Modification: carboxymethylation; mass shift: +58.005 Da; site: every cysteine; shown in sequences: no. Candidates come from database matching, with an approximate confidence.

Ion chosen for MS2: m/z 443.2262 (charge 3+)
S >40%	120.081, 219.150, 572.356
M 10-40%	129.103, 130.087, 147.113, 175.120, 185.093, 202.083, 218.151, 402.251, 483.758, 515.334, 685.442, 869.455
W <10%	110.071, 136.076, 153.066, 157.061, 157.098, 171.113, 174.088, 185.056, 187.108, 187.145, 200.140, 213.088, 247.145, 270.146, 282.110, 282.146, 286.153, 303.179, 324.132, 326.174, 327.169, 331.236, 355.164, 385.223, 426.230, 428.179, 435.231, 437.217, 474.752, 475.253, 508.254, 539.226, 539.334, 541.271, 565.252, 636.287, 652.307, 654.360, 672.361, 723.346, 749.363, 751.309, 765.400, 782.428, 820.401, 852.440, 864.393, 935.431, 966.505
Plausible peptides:
1. FVDPSQDHALAK 0.99
Molecular formula: C59H90N16O19; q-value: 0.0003; Protein: Afadin (AFDN, P55196); Taxon: Homo sapiens; Measured neutral mass: 1326.657 Da
Fragment assignments: imm(F) at 120.081, a2+ at 219.150, y9++ at 483.758, y1-H2O+ at 129.103, y8+ at 869.455, y1+ at 147.113, internal-PS at 185.093, y2+ at 218.151, y1-NH3+ at 130.087, y6+ at 654.360, y5+ at 539.334, y7+ at 782.428, y8++ at 435.231, imm(H) at 110.071, b2+ at 247.145, internal-DP at 213.088, y3+ at 331.236, internal-PS-CO at 157.098, internal-DPSQ at 428.179, y7-NH3+ at 765.400, y2-H2O+ at 200.140, y9-H2O++ isotope at 475.253, internal-DHA at 324.132, y9-H2O++ at 474.752, y9+ at 966.505, y8-H2O++ at 426.230, y10++ at 541.271, internal-DHAL at 437.217

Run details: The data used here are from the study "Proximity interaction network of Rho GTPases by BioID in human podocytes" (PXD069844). In terms of species, the sample is from Homo sapiens. Conditions of this sample: material: immortalized podocytes, streptavidin pulldown; treatment: BioID bait Rac1; genotype: wild type. Protease used: trypsin. Tandem mass spectra were obtained on Orbitrap Fusion.